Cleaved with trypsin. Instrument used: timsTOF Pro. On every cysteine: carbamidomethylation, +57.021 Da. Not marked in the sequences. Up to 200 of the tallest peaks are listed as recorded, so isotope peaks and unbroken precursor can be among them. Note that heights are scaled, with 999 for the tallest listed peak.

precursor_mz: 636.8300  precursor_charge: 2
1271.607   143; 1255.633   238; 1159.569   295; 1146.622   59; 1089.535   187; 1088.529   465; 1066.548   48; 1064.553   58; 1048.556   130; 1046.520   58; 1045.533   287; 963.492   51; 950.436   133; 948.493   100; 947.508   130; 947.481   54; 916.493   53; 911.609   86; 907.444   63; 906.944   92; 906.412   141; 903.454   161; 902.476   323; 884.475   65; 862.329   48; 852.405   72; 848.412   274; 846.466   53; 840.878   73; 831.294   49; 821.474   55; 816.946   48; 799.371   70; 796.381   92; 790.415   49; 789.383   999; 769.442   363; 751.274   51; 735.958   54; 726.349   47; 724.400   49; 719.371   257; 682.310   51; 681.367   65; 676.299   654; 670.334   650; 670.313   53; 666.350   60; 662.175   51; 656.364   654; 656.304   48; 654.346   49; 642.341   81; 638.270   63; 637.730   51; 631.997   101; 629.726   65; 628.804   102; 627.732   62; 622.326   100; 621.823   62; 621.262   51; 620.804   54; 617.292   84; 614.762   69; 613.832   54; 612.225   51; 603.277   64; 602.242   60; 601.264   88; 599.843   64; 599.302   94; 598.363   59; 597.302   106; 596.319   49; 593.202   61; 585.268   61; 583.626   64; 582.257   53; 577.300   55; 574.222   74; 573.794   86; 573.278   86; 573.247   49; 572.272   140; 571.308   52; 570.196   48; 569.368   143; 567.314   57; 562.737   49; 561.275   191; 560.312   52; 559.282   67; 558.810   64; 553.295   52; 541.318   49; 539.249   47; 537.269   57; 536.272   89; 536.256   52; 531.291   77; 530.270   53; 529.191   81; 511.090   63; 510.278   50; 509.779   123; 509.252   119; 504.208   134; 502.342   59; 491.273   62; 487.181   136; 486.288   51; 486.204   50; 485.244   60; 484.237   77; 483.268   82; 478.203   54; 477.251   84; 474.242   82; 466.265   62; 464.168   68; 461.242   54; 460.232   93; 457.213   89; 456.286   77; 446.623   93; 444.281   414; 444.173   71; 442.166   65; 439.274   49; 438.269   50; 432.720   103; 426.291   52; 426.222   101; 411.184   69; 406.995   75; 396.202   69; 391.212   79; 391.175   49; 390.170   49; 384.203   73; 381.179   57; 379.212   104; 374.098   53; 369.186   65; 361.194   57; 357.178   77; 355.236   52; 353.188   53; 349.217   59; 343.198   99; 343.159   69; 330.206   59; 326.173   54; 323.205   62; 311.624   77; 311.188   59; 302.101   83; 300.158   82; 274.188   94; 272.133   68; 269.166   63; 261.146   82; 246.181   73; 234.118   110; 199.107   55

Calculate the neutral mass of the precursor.
1271.645 Da [(m/z − 1.00728) × 2].

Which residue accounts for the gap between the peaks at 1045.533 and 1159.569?
Observed 114.036, residue mass 114.043, matched to asparagine (N).

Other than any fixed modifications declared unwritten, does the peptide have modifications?
Yes. To be listed: oxidation on M3.

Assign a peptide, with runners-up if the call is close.
LNM[Oxidation]ELPDPTVK
Confidence: very likely, 85%

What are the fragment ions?
656.364 y6, 444.281 y4, 769.442 y7, 1159.569 y10, 1045.533 y9, 487.181 b4-NH3, 504.208 b4, 617.292 b5, 246.181 y2, 330.206 y3-NH3, 553.295 b5-CH4SO, 486.204 b4-H2O
Looks chimeric with: LAGELLDASNNR [z=2] - 561.275 y5, 676.299 y6, 789.383 y7, 1088.529 y10